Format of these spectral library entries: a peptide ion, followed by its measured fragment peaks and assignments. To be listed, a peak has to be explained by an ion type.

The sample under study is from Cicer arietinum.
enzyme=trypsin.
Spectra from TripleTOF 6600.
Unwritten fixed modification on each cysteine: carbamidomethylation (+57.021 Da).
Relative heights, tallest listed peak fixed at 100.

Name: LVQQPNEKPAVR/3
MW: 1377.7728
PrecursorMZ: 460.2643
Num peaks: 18
185.165 66 a2
213.160 45 b2
341.146 6 internal PNE
341.219 13 b3
442.279 29 y4
447.241 7 y8-NH3^2+
469.239 7 internal PNEK
511.281 6 y9-NH3^2+
519.784 7 y9^2+
570.375 6 y5
699.427 4 y6
813.453 7 y7
910.505 83 y8
1020.565 16 y9-H2O
1038.586 4 y9
1148.622 100 y10-H2O
1149.611 36 y10-NH3
1166.633 62 y10
Conf.: 99%

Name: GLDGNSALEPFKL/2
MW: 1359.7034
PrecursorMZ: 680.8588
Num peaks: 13
143.120 26 a2
171.116 10 b2
260.196 15 y2
286.142 31 b3
504.317 100 y4
527.210 10 b6-NH3
587.290 10 y11-NH3^2+
615.344 21 y5-H2O
633.352 26 y5
746.448 10 y6
817.489 15 y7
1173.594 15 y11-NH3
1190.584 15 y11
Conf.: 99%

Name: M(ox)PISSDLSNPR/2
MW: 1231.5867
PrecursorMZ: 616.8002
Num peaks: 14
181.098 27 b2-CH4SO
245.092 14 b2
358.183 27 b3
369.189 9 y3-NH3
473.253 18 y4
583.278 9 b6-CH4SO
586.336 23 y5
607.794 14 precursor-H2O^2+
701.363 18 y6
788.388 41 y7
857.395 14 y8-H2O
875.422 100 y8
988.499 23 y9
1085.576 9 y10
Conf.: 99%

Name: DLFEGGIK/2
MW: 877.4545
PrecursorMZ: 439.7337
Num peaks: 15
120.081 11 immonium F
130.086 2 y1-NH3
147.114 3 y1
201.124 78 a2
229.119 21 b2
317.218 3 y3
325.675 1 y6^2+
374.238 19 y4
382.223 1 y7^2+
391.160 1 internal FEGG
485.280 3 y5-H2O
503.281 30 y5
505.235 2 b4
632.346 3 y6-H2O
650.349 100 y6
Conf.: 99%

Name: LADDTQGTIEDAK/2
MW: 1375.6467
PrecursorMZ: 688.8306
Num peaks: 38
147.113 15 y1
157.133 57 a2
159.078 6 internal GT
185.127 42 b2
218.151 26 y2
230.114 10 internal TQ
300.154 16 b3
332.108 8 internal DDT
333.176 24 y3
403.144 9 internal ADDT
415.182 14 b4
444.210 13 y4-H2O
460.169 6 internal DDTQ
462.221 39 y4
498.219 13 b5-H2O
516.224 10 b5
575.304 23 y5
626.267 9 b6-H2O
644.286 12 b6
676.349 13 y6
679.817 7 precursor-H2O^2+
715.359 6 y7-H2O
733.372 100 y7
784.349 12 b8-H2O
802.347 4 b8
843.419 13 y8-H2O
844.401 26 y8-NH3
861.439 25 y8
944.475 7 y9-H2O
945.449 5 y9-NH3
962.483 42 y9
1060.485 6 y10-NH3
1077.512 26 y10
1142.499 4 b11-NH3
1174.517 13 y11-H2O
1192.527 69 y11
1245.550 5 y12-H2O
1263.561 21 y12
Conf.: 99%